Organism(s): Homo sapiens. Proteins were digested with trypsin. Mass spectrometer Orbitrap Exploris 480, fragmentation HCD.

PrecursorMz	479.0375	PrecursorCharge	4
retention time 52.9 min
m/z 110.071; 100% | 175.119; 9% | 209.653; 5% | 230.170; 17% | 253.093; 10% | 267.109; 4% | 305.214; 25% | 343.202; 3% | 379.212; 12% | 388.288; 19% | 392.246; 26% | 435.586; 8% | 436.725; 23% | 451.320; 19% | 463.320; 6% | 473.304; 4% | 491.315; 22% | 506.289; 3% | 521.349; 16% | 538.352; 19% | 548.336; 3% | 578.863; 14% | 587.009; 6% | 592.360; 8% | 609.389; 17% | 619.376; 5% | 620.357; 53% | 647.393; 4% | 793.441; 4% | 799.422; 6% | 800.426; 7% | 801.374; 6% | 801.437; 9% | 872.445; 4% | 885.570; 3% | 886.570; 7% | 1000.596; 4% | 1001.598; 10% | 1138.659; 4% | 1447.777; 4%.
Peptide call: (+304.21)-SVEHDK(+304.21)ASK(+304.21)
Confidence in the match: firm
Modified residues: a TMTpro tag on the N-terminus, a TMTpro tag on K6 and a TMTpro tag on K9
Formula: C65[13C]21H144N16[15N]6O25
Explained intensity: 76%
Bonds covered: 8 of 8
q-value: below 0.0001
Source protein: 26S proteasome non-ATPase regulatory subunit 5 (PSMD5, Q16401)
Protein's organism: Homo sapiens
Peak assignments: immonium H (110.071) | int. HD (253.093) | int. EH (267.109) | intact tag (305.214) | b4++ (379.212) | b1 (392.246) | b6+++ (435.586) | b5++ (436.725) | y1 (451.320) | a2 (463.320) | b2-H2O (473.304) | b2 (491.315) | y4++ (521.349) | y2 (538.352) | int. DK(+304.21) (548.336) | y5++ (578.863) | a3 (592.360) | y3 (609.389) | int. DK(+304.21)A (619.376) | b3 (620.357) | y6++ (647.393) | b5 (872.445)